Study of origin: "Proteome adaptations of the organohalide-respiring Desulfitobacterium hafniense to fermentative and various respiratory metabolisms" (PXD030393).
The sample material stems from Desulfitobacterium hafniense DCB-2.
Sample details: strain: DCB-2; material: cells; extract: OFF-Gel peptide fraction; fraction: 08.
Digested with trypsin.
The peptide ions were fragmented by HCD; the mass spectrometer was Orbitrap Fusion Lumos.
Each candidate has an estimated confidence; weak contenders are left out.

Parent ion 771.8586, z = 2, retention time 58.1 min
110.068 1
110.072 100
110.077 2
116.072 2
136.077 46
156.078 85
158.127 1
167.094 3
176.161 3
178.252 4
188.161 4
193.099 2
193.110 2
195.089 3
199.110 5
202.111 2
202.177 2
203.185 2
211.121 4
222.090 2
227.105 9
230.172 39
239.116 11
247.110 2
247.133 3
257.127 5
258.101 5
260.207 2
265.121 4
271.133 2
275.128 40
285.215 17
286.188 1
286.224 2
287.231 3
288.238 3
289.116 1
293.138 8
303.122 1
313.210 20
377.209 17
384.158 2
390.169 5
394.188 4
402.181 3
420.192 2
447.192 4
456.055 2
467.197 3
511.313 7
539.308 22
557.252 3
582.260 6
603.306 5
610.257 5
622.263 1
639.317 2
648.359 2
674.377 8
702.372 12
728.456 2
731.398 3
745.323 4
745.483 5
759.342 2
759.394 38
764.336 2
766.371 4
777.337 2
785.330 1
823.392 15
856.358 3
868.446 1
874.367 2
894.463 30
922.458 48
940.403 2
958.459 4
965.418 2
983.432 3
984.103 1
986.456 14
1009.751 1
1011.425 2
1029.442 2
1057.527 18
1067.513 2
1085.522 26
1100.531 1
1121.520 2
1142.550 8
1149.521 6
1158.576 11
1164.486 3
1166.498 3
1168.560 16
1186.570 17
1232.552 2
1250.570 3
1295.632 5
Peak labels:
156.078,y1
293.138,y2
394.188,y3
557.252,y4
777.337,y6
940.403,y7
1166.498,y9
377.209,b1
603.306,b3
766.371,b4
823.392,b5
986.456,b6
1149.521,b7
1250.570,b8
275.128,y2-18
539.308,b3-64
702.372,b4-64
759.394,b5-64
922.458,b6-64
1085.522,b7-64
1186.570,b8-64
1232.552,b8-18
958.459,a6
1121.520,a7
384.158,YGY internal
390.169,PEY internal
402.181,YTH internal
447.192,PEYG internal
610.257,PEYGY internal
110.072,imm. H
136.077,imm. Y
230.172,intact tag
Suggested sequence: [+229.1629]-M[+15.9949]PEYGYYTHH
Certainty: 99%
Modified residues: a TMT 6/10/11-plex tag on the N-terminus and oxidation on M1
Share of listed intensity explained: 66%
Cleavages seen: 8 of 9
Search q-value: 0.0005
Source protein: 3-chloro-4-hydroxyphenylacetate reductive dehalogenase (cprA, P81594)
Position in protein: 179-188
Observed mass: 1541.703 Da
Stretches of unproven order: P2-E3